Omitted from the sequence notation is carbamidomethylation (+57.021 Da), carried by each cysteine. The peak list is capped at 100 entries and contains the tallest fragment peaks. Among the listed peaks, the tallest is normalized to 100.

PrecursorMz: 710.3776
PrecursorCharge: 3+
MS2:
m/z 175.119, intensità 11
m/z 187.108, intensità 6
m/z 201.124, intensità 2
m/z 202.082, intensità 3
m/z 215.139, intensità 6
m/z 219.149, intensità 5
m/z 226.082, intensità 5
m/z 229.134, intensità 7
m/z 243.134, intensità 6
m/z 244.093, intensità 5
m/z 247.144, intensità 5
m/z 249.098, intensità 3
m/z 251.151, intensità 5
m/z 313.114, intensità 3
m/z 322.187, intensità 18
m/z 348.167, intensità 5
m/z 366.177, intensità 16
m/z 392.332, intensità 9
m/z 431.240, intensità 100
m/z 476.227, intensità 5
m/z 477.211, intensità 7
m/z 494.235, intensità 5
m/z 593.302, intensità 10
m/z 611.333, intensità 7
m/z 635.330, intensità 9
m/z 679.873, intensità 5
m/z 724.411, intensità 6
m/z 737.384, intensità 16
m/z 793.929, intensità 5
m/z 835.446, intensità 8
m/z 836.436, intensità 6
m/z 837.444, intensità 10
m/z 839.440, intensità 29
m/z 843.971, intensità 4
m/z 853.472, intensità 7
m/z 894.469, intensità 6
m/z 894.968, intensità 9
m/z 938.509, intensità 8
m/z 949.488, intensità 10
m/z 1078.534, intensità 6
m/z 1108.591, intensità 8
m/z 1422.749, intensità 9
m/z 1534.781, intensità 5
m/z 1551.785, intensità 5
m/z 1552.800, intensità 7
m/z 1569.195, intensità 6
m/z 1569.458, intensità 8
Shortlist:
#1 VFVQHIDVLENSLGFKFH	firm
Formula: C101H149N25O26; Calculated mass: 2128.1106 Da; Error: +0.2 ppm; Bonds covered: 10 of 17; Measured neutral mass: 2128.111 Da; Peptide ends: one end was not made by the enzyme
Labelled peaks: 431.240 y3, 635.330 y5, 835.446 y7, 949.488 y8, 1078.534 y9, 247.144 b2, 611.333 b5, 724.411 b6, 839.440 b7, 938.509 b8, 229.134 b2-H2O, 1534.781 b14-NH3, 219.149 a2, 201.124 SL internal, 202.082 NS internal, 215.139 LE-CO internal, 226.082 EN-H2O internal, 243.134 LE internal, 244.093 EN internal, 251.151 HI internal, 366.177 HID internal, 494.235 QHID internal

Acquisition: Sample organism: Rattus norvegicus. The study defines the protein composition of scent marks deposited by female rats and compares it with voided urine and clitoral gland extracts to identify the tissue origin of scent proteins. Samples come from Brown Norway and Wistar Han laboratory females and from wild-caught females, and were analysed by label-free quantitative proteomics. Sample details: method: nanoLC-MS/MS, data-dependent acquisition, label-free. Protease: trypsin.